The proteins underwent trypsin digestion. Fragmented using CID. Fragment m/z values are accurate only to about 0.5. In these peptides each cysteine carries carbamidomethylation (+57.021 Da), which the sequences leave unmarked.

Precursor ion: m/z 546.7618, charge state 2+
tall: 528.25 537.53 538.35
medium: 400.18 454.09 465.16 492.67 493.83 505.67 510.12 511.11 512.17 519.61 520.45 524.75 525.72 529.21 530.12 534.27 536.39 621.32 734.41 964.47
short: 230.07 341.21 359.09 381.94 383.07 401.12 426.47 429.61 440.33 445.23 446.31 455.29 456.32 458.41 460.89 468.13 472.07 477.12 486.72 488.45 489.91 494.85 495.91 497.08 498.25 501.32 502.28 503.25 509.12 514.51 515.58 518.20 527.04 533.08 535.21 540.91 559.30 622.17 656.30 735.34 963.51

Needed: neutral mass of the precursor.
Neutral mass: 1091.509 Da; formula: (m/z − 1.00728) × 2.

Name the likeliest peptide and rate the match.
GDSVISGGADSK [99%]

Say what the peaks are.
y5 (477.12); y6 (534.27); y7 (621.32); y8 (734.41); y10^2+ (460.89); y11^2+ (518.20); b4 (359.09); b5 (472.07); b6 (559.30); b4-18 (341.21); b5-18 (454.09); p-18^2+ (537.53); b5-18 isotope (455.29); y7 isotope (622.17); y8 isotope (735.34)

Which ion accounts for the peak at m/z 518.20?
The ion y11^2+ accounts for m/z 518.20: the last 11 residues (DSVISGGADSK), charge 2+.